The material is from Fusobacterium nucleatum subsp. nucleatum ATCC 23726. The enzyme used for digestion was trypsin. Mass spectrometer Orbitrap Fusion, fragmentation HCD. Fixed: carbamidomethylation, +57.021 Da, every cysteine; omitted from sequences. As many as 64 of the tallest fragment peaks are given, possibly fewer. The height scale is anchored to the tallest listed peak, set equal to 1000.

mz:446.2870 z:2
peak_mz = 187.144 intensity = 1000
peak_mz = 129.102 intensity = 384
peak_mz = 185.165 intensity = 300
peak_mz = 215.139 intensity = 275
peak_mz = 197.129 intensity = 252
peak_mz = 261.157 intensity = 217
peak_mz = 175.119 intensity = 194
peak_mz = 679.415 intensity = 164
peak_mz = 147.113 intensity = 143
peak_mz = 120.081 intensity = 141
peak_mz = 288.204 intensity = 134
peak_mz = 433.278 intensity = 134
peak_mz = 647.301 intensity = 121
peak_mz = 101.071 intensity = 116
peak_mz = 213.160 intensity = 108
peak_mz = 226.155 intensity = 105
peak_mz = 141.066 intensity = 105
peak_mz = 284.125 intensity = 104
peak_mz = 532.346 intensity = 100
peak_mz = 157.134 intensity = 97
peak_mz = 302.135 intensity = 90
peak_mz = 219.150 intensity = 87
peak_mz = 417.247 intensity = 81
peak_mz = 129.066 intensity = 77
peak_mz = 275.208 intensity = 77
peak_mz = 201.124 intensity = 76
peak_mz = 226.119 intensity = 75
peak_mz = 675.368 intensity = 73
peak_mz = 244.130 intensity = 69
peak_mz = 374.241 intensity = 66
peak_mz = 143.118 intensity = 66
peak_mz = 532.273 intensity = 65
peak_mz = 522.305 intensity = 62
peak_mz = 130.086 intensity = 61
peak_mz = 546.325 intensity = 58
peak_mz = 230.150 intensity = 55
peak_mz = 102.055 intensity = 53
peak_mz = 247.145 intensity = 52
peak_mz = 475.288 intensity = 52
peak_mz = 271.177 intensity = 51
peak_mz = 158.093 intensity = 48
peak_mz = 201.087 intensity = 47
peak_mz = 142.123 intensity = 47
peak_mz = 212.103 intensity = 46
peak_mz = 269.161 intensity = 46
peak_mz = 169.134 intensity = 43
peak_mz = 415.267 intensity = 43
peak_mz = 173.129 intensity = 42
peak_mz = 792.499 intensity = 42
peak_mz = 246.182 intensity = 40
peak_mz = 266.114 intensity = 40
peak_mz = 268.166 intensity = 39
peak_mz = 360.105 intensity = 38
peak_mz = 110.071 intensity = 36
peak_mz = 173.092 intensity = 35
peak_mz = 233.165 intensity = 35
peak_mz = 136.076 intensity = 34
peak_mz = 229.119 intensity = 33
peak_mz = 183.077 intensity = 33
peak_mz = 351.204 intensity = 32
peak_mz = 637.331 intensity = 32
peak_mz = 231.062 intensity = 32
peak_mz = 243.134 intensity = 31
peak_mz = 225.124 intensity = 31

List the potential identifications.
VLFVGTKK (high)

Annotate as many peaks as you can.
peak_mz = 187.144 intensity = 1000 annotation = unknown
peak_mz = 129.102 intensity = 384 annotation = y1-18
peak_mz = 185.165 intensity = 300 annotation = a2
peak_mz = 215.139 intensity = 275 annotation = unknown
peak_mz = 197.129 intensity = 252 annotation = unknown
peak_mz = 261.157 intensity = 217 annotation = unknown
peak_mz = 175.119 intensity = 194 annotation = unknown
peak_mz = 679.415 intensity = 164 annotation = y6
peak_mz = 147.113 intensity = 143 annotation = y1
peak_mz = 120.081 intensity = 141 annotation = F immonium
peak_mz = 288.204 intensity = 134 annotation = unknown
peak_mz = 433.278 intensity = 134 annotation = y4
peak_mz = 647.301 intensity = 121 annotation = unknown
peak_mz = 101.071 intensity = 116 annotation = unknown
peak_mz = 213.160 intensity = 108 annotation = b2
peak_mz = 226.155 intensity = 105 annotation = unknown
peak_mz = 141.066 intensity = 105 annotation = unknown
peak_mz = 284.125 intensity = 104 annotation = unknown
peak_mz = 532.346 intensity = 100 annotation = y5
peak_mz = 157.134 intensity = 97 annotation = unknown
peak_mz = 302.135 intensity = 90 annotation = unknown
peak_mz = 219.150 intensity = 87 annotation = unknown
peak_mz = 417.247 intensity = 81 annotation = internal LFVG
peak_mz = 129.066 intensity = 77 annotation = unknown
peak_mz = 275.208 intensity = 77 annotation = y2
peak_mz = 201.124 intensity = 76 annotation = unknown
peak_mz = 226.119 intensity = 75 annotation = unknown
peak_mz = 675.368 intensity = 73 annotation = unknown
peak_mz = 244.130 intensity = 69 annotation = unknown
peak_mz = 374.241 intensity = 66 annotation = unknown
peak_mz = 143.118 intensity = 66 annotation = unknown
peak_mz = 532.273 intensity = 65 annotation = unknown
peak_mz = 522.305 intensity = 62 annotation = unknown
peak_mz = 130.086 intensity = 61 annotation = y1-17
peak_mz = 546.325 intensity = 58 annotation = unknown
peak_mz = 230.150 intensity = 55 annotation = unknown
peak_mz = 102.055 intensity = 53 annotation = unknown
peak_mz = 247.145 intensity = 52 annotation = unknown
peak_mz = 475.288 intensity = 52 annotation = unknown
peak_mz = 271.177 intensity = 51 annotation = unknown
peak_mz = 158.093 intensity = 48 annotation = unknown
peak_mz = 201.087 intensity = 47 annotation = unknown
peak_mz = 142.123 intensity = 47 annotation = unknown
peak_mz = 212.103 intensity = 46 annotation = unknown
peak_mz = 269.161 intensity = 46 annotation = unknown
peak_mz = 169.134 intensity = 43 annotation = unknown
peak_mz = 415.267 intensity = 43 annotation = y4-18
peak_mz = 173.129 intensity = 42 annotation = unknown
peak_mz = 792.499 intensity = 42 annotation = y7
peak_mz = 246.182 intensity = 40 annotation = unknown
peak_mz = 266.114 intensity = 40 annotation = unknown
peak_mz = 268.166 intensity = 39 annotation = unknown
peak_mz = 360.105 intensity = 38 annotation = unknown
peak_mz = 110.071 intensity = 36 annotation = unknown
peak_mz = 173.092 intensity = 35 annotation = unknown
peak_mz = 233.165 intensity = 35 annotation = unknown
peak_mz = 136.076 intensity = 34 annotation = unknown
peak_mz = 229.119 intensity = 33 annotation = unknown
peak_mz = 183.077 intensity = 33 annotation = unknown
peak_mz = 351.204 intensity = 32 annotation = unknown
peak_mz = 637.331 intensity = 32 annotation = unknown
peak_mz = 231.062 intensity = 32 annotation = unknown
peak_mz = 243.134 intensity = 31 annotation = unknown
peak_mz = 225.124 intensity = 31 annotation = unknown
Likely co-fragmented peptide: TLEATLNK, charge 2, m/z 445.25; its peaks: 215.14 (b2) | 261.16 (y2) | 374.24 (y3) | 475.29 (y4) | 546.33 (y5) | 675.37 (y6)